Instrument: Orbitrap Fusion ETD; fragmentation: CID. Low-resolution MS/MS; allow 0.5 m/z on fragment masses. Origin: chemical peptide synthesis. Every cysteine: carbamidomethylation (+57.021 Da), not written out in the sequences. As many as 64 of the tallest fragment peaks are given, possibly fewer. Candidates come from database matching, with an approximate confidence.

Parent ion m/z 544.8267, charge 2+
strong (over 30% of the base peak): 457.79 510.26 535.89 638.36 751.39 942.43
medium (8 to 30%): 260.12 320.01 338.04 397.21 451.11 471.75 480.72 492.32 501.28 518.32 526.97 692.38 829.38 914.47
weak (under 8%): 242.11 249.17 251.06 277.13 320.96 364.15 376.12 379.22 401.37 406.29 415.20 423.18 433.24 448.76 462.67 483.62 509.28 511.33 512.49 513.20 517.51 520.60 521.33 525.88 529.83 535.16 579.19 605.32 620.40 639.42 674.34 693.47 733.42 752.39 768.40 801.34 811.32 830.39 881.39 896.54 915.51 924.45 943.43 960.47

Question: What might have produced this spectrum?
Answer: SSYLKIHLK (very high, 99%)

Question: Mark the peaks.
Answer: y2-H2O = 242.11, y2 = 260.12, b3-H2O = 320.01, b3 = 338.04, y3-H2O = 379.22, y3 = 397.21, a4 = 423.18, b4 = 451.11, y7^2+ = 457.79, b8^2+ = 471.75, y8-H2O^2+ or y4-H2O = 492.32, y8^2+ = 501.28, y4 = 510.26, y4 13C = 511.33, p-H2O^2+ = 535.89, b5 = 579.19, y5-H2O = 620.40, y5 = 638.36, y5 13C = 639.42, b6-H2O = 674.34, b6 = 692.38, b6 13C = 693.47, y6-H2O = 733.42, y6 = 751.39, y6 13C = 752.39, a7 = 801.34, b7-H2O = 811.32, b7 = 829.38, b7 13C = 830.39, y7 = 914.47, y7 13C = 915.51, b8-H2O = 924.45, b8 = 942.43, b8 13C = 943.43

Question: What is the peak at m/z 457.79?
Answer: Ion: y7^2+. m/z: 457.79. Corresponds to the last 7 residues (YLKIHLK), charge 2+.

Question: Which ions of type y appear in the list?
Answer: y2, y3, y4, y5, y6, y7 and y8.